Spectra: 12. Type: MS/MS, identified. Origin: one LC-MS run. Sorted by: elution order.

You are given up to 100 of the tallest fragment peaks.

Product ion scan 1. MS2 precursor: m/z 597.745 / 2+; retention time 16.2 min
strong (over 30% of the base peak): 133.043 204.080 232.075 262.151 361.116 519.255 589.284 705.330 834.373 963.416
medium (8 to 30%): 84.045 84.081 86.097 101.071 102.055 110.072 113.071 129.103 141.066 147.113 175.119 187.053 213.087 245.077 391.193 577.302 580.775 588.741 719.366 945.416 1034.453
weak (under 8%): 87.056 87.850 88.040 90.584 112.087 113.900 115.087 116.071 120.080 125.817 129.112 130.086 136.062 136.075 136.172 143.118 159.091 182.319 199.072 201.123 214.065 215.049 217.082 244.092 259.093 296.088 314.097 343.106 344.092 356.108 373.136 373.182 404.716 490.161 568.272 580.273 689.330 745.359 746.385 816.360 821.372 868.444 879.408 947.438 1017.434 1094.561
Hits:
* C[+57.0215]AEEWQESR 0.99
PTMs: carbamidomethylation on C1
Formula: C48H71N15O19S
From protein: TIP41-like protein (TIPRL, O75663)
Organism: Homo sapiens
Peak annotations: 84.045 [imm. E-H2O]; 101.071 [imm. Q]; 102.055 [imm. E]; 112.087 [imm. R-NH3]; 133.043 [a(1)]; 159.091 [imm. W]; 175.119 [y(1)]; 199.072 [int(ES-H2O)]; 204.080 [a(2)]; 214.065 [b(2)-H2O]; 217.082 [int(ES)]; 232.075 [b(2)]; 259.093 [int(EE)]; 262.151 [y(2)]; 343.106 [b(3)-H2O]; 361.116 [b(3)]; 373.182 [y(3)-H2O]; 391.193 [y(3)]; 490.161 [b(4)]; 519.255 [y(4)]; 588.741 [precursor-H2O(2+)]; 705.330 [y(5)]; 816.360 [y(6)-H2O]; 834.373 [y(6)]; 963.416 [y(7)]; 1017.434 [y(8)-NH3]; 1034.453 [y(8)]

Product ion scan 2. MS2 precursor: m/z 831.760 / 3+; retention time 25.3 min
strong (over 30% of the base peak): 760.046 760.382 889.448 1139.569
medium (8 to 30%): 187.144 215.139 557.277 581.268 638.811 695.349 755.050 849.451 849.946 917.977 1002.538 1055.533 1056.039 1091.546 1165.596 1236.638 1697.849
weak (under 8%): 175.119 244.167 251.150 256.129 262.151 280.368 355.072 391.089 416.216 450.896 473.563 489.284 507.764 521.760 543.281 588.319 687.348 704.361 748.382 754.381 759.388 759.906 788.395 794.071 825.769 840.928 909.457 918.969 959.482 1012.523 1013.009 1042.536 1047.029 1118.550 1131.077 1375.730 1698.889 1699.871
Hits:
* LTPASSTHPNLHAYLQGNTQVSR picked at isotope +1 0.90
PTMs: none
Formula: C107H170N34O35
From protein: Exopolyphosphatase PRUNE1 (PRUNE1, Q86TP1)
Organism: Homo sapiens
Peak annotations: 175.119 [y(1)]; 187.144 [a(2)]; 215.139 [b(2)]; 256.129 [int(PAS)]; 262.151 [y(2)]; 416.216 [int(TQVS)]; 489.284 [y(4)]; 581.268 [int(PASSTH)]; 687.348 [y(12)(2+)]; 704.361 [y(6)]; 760.046 [y(21)(3+)]; 760.382 [y(21)(3+) iso1]; 840.928 [y(15)-NH3(2+)]; 849.451 [y(15)(2+)]; 849.946 [y(15)(2+) iso1]; 889.448 [y(8)]; 909.457 [y(16)-NH3(2+)]; 917.977 [y(16)(2+)]; 959.482 [y(17)-H2O(2+)]; 1002.538 [y(9)]; 1047.029 [y(19)-NH3(2+)]; 1055.533 [y(19)(2+)]; 1056.039 [y(19)(2+) iso1]; 1131.077 [y(21)-NH3(2+)]; 1139.569 [y(21)(2+)]; 1165.596 [y(10)]; 1236.638 [y(11)]; 1697.849 [y(15)]

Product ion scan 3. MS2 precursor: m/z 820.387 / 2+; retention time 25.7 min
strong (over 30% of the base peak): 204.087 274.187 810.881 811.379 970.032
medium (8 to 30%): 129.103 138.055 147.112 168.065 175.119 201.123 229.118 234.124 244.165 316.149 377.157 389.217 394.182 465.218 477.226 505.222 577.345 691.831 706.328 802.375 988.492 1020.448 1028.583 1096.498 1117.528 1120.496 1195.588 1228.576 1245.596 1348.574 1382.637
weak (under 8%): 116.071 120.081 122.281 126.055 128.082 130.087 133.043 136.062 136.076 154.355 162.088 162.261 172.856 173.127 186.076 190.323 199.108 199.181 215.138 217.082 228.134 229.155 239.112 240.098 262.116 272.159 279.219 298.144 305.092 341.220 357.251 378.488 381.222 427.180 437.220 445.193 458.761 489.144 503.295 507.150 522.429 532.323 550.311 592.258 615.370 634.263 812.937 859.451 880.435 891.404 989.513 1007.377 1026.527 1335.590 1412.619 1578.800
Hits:
* QQHQEEEDILDVR picked at isotope +1 0.90
PTMs: none
Formula: C67H107N21O27
From protein: G patch domain-containing protein 4 (GPATCH4, Q5T3I0)
Organism: Homo sapiens
Peak annotations: 175.119 [y(1)]; 201.123 [int(DI-CO)]; 229.118 [int(DI)]; 239.112 [b(2)-H2O]; 240.098 [b(2)-NH3]; 274.187 [y(2)]; 377.157 [b(3)-NH3]; 389.217 [y(3)]; 394.182 [b(3)]; 505.222 [b(4)-NH3]; 615.370 [y(5)]; 634.263 [b(5)-NH3]; 691.831 [y(11)(2+)]; 810.881 [precursor-H2O(2+)]; 811.379 [precursor-NH3(2+)]; 859.451 [y(7)]; 988.492 [y(8)]; 1007.377 [b(8)-NH3]; 1117.528 [y(9)]; 1228.576 [y(10)-NH3]; 1245.596 [y(10)]; 1348.574 [b(11)-NH3]; 1382.637 [y(11)]
Probably mixed in: SGC[+57.0215]SDLEEAVDSGADK, 2+, precursor 820.34. Ions: 147.112 [y(1)]; 305.092 [b(3)]; 477.226 [y(5)]; 507.150 [b(5)]; 592.258 [y(6)]; 891.404 [y(9)]; 1020.448 [y(10)]; 1335.590 [y(13)]

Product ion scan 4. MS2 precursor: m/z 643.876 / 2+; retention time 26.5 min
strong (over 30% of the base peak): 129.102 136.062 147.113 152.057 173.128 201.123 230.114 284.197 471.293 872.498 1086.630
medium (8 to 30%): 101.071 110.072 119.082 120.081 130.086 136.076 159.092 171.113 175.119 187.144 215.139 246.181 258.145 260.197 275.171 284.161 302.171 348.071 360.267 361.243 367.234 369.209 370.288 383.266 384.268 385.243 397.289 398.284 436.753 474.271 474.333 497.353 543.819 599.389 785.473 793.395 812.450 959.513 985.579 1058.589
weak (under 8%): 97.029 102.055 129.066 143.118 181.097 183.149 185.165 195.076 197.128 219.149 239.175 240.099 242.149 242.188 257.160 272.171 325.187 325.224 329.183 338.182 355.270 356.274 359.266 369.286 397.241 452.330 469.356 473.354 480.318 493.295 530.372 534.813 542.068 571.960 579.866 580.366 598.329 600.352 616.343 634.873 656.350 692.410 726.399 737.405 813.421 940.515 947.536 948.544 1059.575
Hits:
* TVTLSWKPVQK 0.99
PTMs: none
Formula: C60H99N15O16
From protein: Apoptosis inhibitor 5 (API5, Q9BZZ5)
Organism: Homo sapiens
Peak annotations: 101.071 [imm. Q]; 129.102 [y(1)-H2O]; 130.086 [y(1)-NH3]; 147.113 [y(1)]; 159.092 [imm. W]; 173.128 [a(2)]; 201.123 [b(2)]; 257.160 [y(2)-H2O]; 258.145 [y(2)-NH3]; 275.171 [y(2)]; 284.161 [b(3)-H2O]; 302.171 [b(3)]; 325.187 [int(PVQ)]; 325.224 [int(KPV)]; 397.241 [b(4)-H2O]; 436.753 [y(7)(2+)]; 471.293 [y(4)]; 493.295 [y(8)(2+)]; 534.813 [y(9)-H2O(2+)]; 543.819 [y(9)(2+)]; 599.389 [y(5)]; 634.873 [precursor-H2O(2+)]; 785.473 [y(6)]; 872.498 [y(7)]; 985.579 [y(8)]; 1086.630 [y(9)]

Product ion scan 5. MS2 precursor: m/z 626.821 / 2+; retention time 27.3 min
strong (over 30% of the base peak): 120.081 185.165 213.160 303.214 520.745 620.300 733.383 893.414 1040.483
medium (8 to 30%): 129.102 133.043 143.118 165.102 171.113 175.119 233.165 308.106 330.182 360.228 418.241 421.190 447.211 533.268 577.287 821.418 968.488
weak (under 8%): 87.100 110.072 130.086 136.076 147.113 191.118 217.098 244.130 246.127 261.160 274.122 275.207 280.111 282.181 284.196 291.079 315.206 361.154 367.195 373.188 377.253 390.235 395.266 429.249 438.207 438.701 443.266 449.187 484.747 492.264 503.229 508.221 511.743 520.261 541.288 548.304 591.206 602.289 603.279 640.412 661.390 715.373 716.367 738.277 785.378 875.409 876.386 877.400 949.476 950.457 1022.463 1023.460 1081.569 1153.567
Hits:
* VLFC[+57.0215]LSDDKR 0.99
PTMs: carbamidomethylation on C4
Formula: C54H89N15O17S
From protein: Cofilin-2 (CFL2, Q9Y281)
Organism: Homo sapiens
Peak annotations: 120.081 [imm. F]; 133.043 [imm. C(cam)]; 175.119 [y(1)]; 185.165 [a(2)]; 213.160 [b(2)]; 233.165 [int(LF-CO)]; 244.130 [int(DK)]; 246.127 [int(C[+57.0215]L-CO)]; 261.160 [int(LF)]; 274.122 [int(C[+57.0215]L)]; 280.111 [int(FC[+57.0215]-CO)]; 303.214 [y(2)]; 308.106 [int(FC[+57.0215])]; 360.228 [b(3)]; 361.154 [int(C[+57.0215]LS)]; 367.195 [y(6)(2+)]; 418.241 [y(3)]; 421.190 [int(LFC[+57.0215])]; 438.207 [y(7)-H2O(2+)]; 438.701 [y(7)-NH3(2+)]; 447.211 [y(7)(2+)]; 492.264 [a(4)]; 508.221 [int(FC[+57.0215]LS)]; 511.743 [y(8)-H2O(2+)]; 520.261 [b(4)]; 520.745 [y(8)(2+)]; 533.268 [y(4)]; 577.287 [y(9)(2+)]; 602.289 [y(5)-H2O]; 603.279 [y(5)-NH3]; 620.300 [y(5)]; 715.373 [y(6)-H2O]; 733.383 [y(6)]; 875.409 [y(7)-H2O]; 876.386 [y(7)-NH3]; 893.414 [y(7)]; 1022.463 [y(8)-H2O]; 1023.460 [y(8)-NH3]; 1040.483 [y(8)]; 1153.567 [y(9)]

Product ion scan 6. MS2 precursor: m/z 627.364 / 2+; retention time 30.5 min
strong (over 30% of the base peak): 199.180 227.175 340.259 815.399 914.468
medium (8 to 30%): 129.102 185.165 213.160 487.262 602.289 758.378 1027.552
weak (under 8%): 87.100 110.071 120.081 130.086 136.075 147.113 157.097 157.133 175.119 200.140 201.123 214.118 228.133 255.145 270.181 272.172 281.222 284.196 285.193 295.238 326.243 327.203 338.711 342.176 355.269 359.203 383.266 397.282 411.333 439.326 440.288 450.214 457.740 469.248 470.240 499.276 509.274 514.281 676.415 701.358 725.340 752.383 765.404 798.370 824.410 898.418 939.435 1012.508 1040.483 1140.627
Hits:
* LLLVGGVDQSPR 0.99
PTMs: none
Formula: C55H96N16O17
From protein: DNA replication licensing factor MCM7 (MCM7, P33993)
Organism: Homo sapiens
Peak annotations: 129.102 [int(VG-CO)]; 157.097 [int(VG)]; 175.119 [y(1)]; 185.165 [int(LV-CO)]; 199.180 [a(2)]; 213.160 [int(LV)]; 214.118 [int(VGG)]; 227.175 [b(2)]; 255.145 [y(2)-NH3]; 270.181 [int(LVG)]; 272.172 [y(2)]; 326.243 [int(LLV)]; 327.203 [int(LVGG)]; 340.259 [b(3)]; 342.176 [y(3)-NH3]; 359.203 [y(3)]; 383.266 [int(LLVG)]; 411.333 [a(4)]; 439.326 [b(4)]; 457.740 [y(9)(2+)]; 469.248 [y(4)-H2O]; 470.240 [y(4)-NH3]; 487.262 [y(4)]; 514.281 [y(10)(2+)]; 602.289 [y(5)]; 701.358 [y(6)]; 758.378 [y(7)]; 798.370 [y(8)-NH3]; 815.399 [y(8)]; 914.468 [y(9)]; 1027.552 [y(10)]; 1140.627 [y(11)]

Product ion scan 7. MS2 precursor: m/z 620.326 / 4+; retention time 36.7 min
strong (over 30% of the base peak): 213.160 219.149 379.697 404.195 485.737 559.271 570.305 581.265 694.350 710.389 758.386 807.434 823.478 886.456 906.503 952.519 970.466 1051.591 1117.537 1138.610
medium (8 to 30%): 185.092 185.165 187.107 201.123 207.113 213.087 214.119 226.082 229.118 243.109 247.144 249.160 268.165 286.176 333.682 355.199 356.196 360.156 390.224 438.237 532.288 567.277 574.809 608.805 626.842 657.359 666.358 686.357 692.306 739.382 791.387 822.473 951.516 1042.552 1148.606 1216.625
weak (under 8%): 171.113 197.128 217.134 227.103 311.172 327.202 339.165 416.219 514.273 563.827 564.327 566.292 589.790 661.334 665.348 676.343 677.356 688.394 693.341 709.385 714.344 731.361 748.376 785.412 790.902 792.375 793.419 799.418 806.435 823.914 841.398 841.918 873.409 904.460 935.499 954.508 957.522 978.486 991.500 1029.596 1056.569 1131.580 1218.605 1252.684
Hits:
* IDTHNIIVNQLVFPDPEKPC[+57.0215]K picked at isotope +1 0.90
PTMs: carbamidomethylation on C20
Formula: C111H177N29O33S
From protein: ATPase GET3 (GET3, O43681)
Organism: Homo sapiens
Peak annotations: 185.092 [int(PD-CO)]; 185.165 [int(IV-CO)]; 201.123 [a(2)]; 213.087 [int(PD)]; 213.160 [int(IV)]; 214.119 [int(VN)]; 219.149 [int(VF-CO)]; 227.103 [int(PE)]; 229.118 [b(2)]; 243.109 [int(NQ)]; 247.144 [int(VF)]; 327.202 [int(IVN)]; 339.165 [b(6)-NH3(2+)]; 355.199 [int(PEK)]; 356.196 [int(NQL)]; 360.156 [int(FPD)]; 379.697 [y(6)(2+)]; 404.195 [y(3)]; 485.737 [y(8)(2+)]; 532.288 [y(4)]; 559.271 [y(9)(2+)]; 566.292 [b(10)-NH3(2+)]; 567.277 [int(PDPEK)]; 574.809 [b(10)(2+)]; 581.265 [b(5)]; 608.805 [y(10)(2+)]; 661.334 [y(5)]; 665.348 [y(11)(2+)]; 666.358 [a(6)]; 676.343 [b(6)-H2O]; 694.350 [b(6)]; 758.386 [y(6)]; 807.434 [b(7)]; 873.409 [y(7)]; 906.503 [b(8)]; 970.466 [y(8)]; 1117.537 [y(9)]; 1131.580 [b(10)-NH3]; 1148.606 [b(10)]

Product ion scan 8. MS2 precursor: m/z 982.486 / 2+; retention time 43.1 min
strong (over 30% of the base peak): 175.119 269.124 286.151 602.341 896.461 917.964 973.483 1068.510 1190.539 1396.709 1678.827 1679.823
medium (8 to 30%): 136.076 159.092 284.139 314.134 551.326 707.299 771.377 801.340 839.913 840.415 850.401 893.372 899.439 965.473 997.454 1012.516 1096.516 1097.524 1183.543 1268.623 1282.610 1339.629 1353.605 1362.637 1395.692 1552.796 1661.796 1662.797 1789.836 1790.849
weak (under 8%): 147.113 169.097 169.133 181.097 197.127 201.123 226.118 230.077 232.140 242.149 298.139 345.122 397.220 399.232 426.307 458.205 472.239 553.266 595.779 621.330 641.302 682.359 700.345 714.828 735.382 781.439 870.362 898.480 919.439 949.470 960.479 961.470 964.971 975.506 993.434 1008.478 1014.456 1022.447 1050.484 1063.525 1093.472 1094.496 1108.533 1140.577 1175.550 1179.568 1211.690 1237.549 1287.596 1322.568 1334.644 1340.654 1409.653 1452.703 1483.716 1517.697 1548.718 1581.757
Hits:
* ERPWLVDSYSEWLQR 0.99
PTMs: none
Formula: C90H130N24O26
From protein: 4'-phosphopantetheine phosphatase (PANK4, Q9NVE7)
Organism: Homo sapiens
Peak annotations: 136.076 [imm. Y]; 159.092 [imm. W]; 175.119 [y(1)]; 242.149 [int(LQ)]; 269.124 [b(2)-NH3]; 284.139 [int(PW)]; 286.151 [b(2)]; 397.220 [int(PWL)]; 399.232 [y(3)-NH3]; 602.341 [y(4)]; 682.359 [b(5)]; 781.439 [b(6)]; 839.913 [y(13)(2+)]; 840.415 [y(13)(2+) iso1]; 896.461 [b(7)]; 917.964 [y(14)(2+)]; 965.473 [b(8)-H2O]; 973.483 [precursor-H2O(2+)]; 1050.484 [y(8)-H2O]; 1068.510 [y(8)]; 1183.543 [y(9)]; 1282.610 [y(10)]; 1334.644 [a(11)]; 1362.637 [b(11)]; 1395.692 [y(11)]; 1548.718 [b(12)]; 1581.757 [y(12)]; 1661.796 [b(13)]; 1662.797 [b(13) iso1]; 1678.827 [y(13)]; 1679.823 [y(13) iso1]; 1789.836 [b(14)]; 1790.849 [b(14) iso1]

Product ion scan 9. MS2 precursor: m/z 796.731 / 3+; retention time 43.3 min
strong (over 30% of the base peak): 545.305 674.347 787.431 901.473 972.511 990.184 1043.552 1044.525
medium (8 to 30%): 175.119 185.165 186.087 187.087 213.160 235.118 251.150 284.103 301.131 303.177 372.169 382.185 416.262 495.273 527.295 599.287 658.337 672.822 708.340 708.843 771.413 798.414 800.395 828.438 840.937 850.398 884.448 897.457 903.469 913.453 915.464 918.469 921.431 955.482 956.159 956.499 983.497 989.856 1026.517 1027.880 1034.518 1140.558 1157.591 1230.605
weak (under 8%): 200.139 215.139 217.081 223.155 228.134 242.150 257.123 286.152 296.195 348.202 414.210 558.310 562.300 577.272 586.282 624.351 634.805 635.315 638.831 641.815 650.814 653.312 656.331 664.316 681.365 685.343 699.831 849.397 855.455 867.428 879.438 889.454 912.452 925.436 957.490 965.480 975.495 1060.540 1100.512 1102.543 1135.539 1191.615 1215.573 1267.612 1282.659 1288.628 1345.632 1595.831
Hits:
* FPHLYLGSEWNAANLEELQR picked at isotope +1 0.90
PTMs: none
Formula: C109H159N29O32
From protein: Protein phosphatase Slingshot homolog 3 (SSH3, Q8TE77)
Organism: Homo sapiens
Peak annotations: 175.119 [y(1)]; 186.087 [int(NA)]; 200.139 [int(NL-CO)]; 217.081 [int(SE)]; 223.155 [int(HL-CO)]; 228.134 [int(NL)]; 235.118 [int(PH)]; 242.150 [int(LQ)]; 251.150 [int(HL)]; 257.123 [int(NAA)]; 286.152 [y(2)-NH3]; 301.131 [int(WN)]; 303.177 [y(2)]; 348.202 [int(PHL)]; 372.169 [int(WNA)]; 382.185 [b(3)]; 414.210 [int(HLY)]; 416.262 [y(3)]; 495.273 [b(4)]; 527.295 [y(4)-H2O]; 545.305 [y(4)]; 624.351 [int(PHLYL)]; 656.331 [y(5)-H2O]; 658.337 [b(5)]; 664.316 [b(11)-NH3(2+)]; 672.822 [b(11)(2+)]; 674.347 [y(5)]; 699.831 [b(12)-NH3(2+)]; 708.340 [b(12)(2+)]; 708.843 [b(12)(2+) iso1]; 771.413 [b(6)]; 787.431 [y(6)]; 828.438 [b(7)]; 884.448 [y(7)-NH3]; 897.457 [b(8)-H2O]; 901.473 [y(7)]; 915.464 [b(8)]; 955.482 [y(8)-NH3]; 972.511 [y(8)]; 1043.552 [y(9)]; 1044.525 [b(9)]; 1140.558 [y(10)-NH3]; 1157.591 [y(10)]; 1230.605 [b(10)]

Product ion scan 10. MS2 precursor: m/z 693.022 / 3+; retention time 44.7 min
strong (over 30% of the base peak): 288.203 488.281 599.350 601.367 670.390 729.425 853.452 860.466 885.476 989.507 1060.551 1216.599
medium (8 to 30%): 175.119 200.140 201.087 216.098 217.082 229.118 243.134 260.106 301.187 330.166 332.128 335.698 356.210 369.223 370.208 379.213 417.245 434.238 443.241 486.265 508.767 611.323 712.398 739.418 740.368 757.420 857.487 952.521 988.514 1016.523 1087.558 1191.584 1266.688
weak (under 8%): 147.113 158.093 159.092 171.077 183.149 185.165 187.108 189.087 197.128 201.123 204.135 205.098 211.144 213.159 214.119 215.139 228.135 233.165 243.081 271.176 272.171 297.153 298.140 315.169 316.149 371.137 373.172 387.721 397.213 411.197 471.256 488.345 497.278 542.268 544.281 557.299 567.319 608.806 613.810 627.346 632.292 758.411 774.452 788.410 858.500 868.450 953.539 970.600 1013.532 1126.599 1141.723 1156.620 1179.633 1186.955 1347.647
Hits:
* RLTDLASQMAEMQLAELR picked at isotope +1 0.90
PTMs: none
Formula: C86H150N26O29S2
From protein: SPATS2-like protein (SPATS2L, Q9NUQ6)
Organism: Homo sapiens
Peak annotations: 158.093 [y(1)-NH3]; 175.119 [y(1)]; 189.087 [int(TD-CO)]; 197.128 [int(LT-H2O)]; 201.087 [int(AE)]; 201.123 [int(DL-CO)]; 215.139 [int(LT)]; 216.098 [int(SQ)]; 217.082 [int(TD)]; 229.118 [int(DL)]; 243.134 [int(EL)]; 260.106 [int(QM)]; 271.176 [y(2)-NH3]; 288.203 [y(2)]; 301.187 [y(5)(2+)]; 330.166 [int(LTD)]; 332.128 [int(MAE)]; 335.698 [b(6)(2+)]; 356.210 [y(6)-H2O(2+)]; 370.208 [b(7)-H2O(2+)]; 379.213 [b(7)(2+)]; 417.245 [y(3)]; 434.238 [b(8)-H2O(2+)]; 443.241 [b(8)(2+)]; 471.256 [y(4)-NH3]; 486.265 [b(4)]; 488.281 [y(4)]; 508.767 [b(9)(2+)]; 544.281 [b(10)(2+)]; 599.350 [b(5)]; 601.367 [y(5)]; 608.806 [b(11)(2+)]; 670.390 [b(6)]; 712.398 [y(6)-NH3]; 729.425 [y(6)]; 739.418 [b(7)-H2O]; 757.420 [b(7)]; 857.487 [a(8)]; 860.466 [y(7)]; 868.450 [b(8)-NH3]; 885.476 [b(8)]; 989.507 [y(8)]; 1016.523 [b(9)]; 1060.551 [y(9)]; 1087.558 [b(10)]; 1191.584 [y(10)]; 1216.599 [b(11)]; 1347.647 [b(12)]

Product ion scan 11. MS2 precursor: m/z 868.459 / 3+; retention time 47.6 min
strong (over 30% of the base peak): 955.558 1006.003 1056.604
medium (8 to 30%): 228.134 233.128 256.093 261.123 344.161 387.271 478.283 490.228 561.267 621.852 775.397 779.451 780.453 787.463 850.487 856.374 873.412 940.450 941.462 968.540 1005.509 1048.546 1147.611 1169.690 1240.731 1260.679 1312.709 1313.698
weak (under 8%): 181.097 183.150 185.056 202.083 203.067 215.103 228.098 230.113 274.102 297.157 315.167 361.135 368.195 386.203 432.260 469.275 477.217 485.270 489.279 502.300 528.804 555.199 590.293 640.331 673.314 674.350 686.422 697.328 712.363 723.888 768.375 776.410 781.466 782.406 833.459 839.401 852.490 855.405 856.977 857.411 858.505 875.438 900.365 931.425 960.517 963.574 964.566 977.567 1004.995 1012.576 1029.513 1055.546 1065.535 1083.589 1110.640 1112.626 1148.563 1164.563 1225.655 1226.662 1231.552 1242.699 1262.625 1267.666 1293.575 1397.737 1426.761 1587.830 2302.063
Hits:
* LNSAVEC[+57.0215]VPYTQALTPATALDLVR picked at isotope +1 0.90
PTMs: carbamidomethylation on C7
Formula: C114H188N30O37S
From protein: Adenylyltransferase and sulfurtransferase MOCS3 (MOCS3, O95396)
Organism: Homo sapiens
Peak annotations: 228.134 [b(2)]; 297.157 [b(3)-H2O]; 315.167 [b(3)]; 368.195 [b(4)-H2O]; 386.203 [b(4)]; 387.271 [y(3)]; 469.275 [y(9)-H2O(2+)]; 478.283 [y(9)(2+)]; 485.270 [b(5)]; 490.228 [int(PYTQ)]; 502.300 [y(4)]; 528.804 [y(10)(2+)]; 561.267 [int(PYTQA)]; 674.350 [int(PYTQAL)]; 686.422 [y(6)]; 787.463 [y(7)]; 855.405 [b(8)-H2O]; 856.977 [y(16)-NH3(2+)]; 858.505 [y(8)]; 873.412 [b(8)]; 955.558 [y(9)]; 1056.604 [y(10)]; 1169.690 [y(11)]; 1240.731 [y(12)]

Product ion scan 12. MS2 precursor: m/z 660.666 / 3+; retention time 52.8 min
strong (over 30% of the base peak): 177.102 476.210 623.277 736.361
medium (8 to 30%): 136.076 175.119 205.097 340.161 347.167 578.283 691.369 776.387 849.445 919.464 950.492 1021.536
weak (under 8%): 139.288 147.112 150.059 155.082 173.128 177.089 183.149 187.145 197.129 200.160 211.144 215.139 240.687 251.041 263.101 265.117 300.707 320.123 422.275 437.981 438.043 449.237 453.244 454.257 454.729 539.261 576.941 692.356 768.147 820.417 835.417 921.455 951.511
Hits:
* GFDPNQLSVATLLFEGDR picked at isotope +1 0.85
PTMs: none
Formula: C88H135N23O29
From protein: Alkyldihydroxyacetonephosphate synthase, peroxisomal (AGPS, O00116)
Organism: Homo sapiens
Peak annotations: 175.119 [y(1)]; 177.102 [a(2)]; 187.145 [int(TL-CO)]; 197.129 [int(TL-H2O)]; 205.097 [b(2)]; 215.139 [int(TL)]; 263.101 [int(FD)]; 320.123 [b(3)]; 340.161 [int(PNQ)]; 347.167 [y(3)]; 453.244 [int(PNQL)]; 476.210 [y(4)]; 623.277 [y(5)]; 736.361 [y(6)]; 849.445 [y(7)]; 950.492 [y(8)]; 1021.536 [y(9)]

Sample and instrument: The sample originates from Homo sapiens. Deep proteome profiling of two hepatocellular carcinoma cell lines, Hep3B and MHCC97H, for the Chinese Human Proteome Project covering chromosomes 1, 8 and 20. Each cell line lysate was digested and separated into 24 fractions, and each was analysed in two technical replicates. The sample: run type: fraction series; strain: Hep3B; material: cells; health: hepatocellular carcinoma; method: Q Exactive, data-dependent LC-MS/MS; fraction: fraction 13. Fragment ions were generated by HCD.